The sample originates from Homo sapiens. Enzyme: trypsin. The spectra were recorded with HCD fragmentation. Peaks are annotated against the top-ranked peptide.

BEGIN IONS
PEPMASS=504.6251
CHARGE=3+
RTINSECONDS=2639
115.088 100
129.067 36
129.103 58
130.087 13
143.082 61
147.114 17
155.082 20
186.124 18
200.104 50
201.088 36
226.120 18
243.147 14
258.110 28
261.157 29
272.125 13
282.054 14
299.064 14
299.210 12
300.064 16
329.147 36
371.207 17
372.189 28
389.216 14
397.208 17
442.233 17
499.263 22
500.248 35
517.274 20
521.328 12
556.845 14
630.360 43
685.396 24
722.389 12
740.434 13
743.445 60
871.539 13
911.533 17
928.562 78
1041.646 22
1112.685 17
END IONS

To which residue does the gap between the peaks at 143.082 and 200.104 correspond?
The gap is 57.022, which matches glycine (G), residue mass 57.021.

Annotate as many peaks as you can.
  147.114 y1
  261.157 y2
  389.216 y3
  517.274 y4
  630.360 y5
  743.445 y6
  871.539 y7
  928.562 y8
  1041.646 y9
  521.328 y9 2+
  1112.685 y10
  556.845 y10 2+
  685.396 y13 2+
  143.082 b2
  200.104 b3
  129.103 y1-H2O
  130.087 y1-NH3
  243.147 y2-H2O
  371.207 y3-H2O
  372.189 y3-NH3
  499.263 y4-H2O
  500.248 y4-NH3
  911.533 y8-NH3
  115.088 a2
  129.067 int(AG)
  186.124 int(GK)
  201.088 int(AE)
  258.110 int(GAE)
  272.125 int(AEA)
  299.210 int(LGK)
  329.147 int(AGAE)

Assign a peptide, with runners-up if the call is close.
- AAGAEALGKLLQQNK (prob. 0.99)

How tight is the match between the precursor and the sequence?
The error is +4.4 ppm, given a calculated m/z of 504.6229.

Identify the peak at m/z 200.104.
m/z 200.104, ion b3, the first 3 residues (AAG), charge 1+.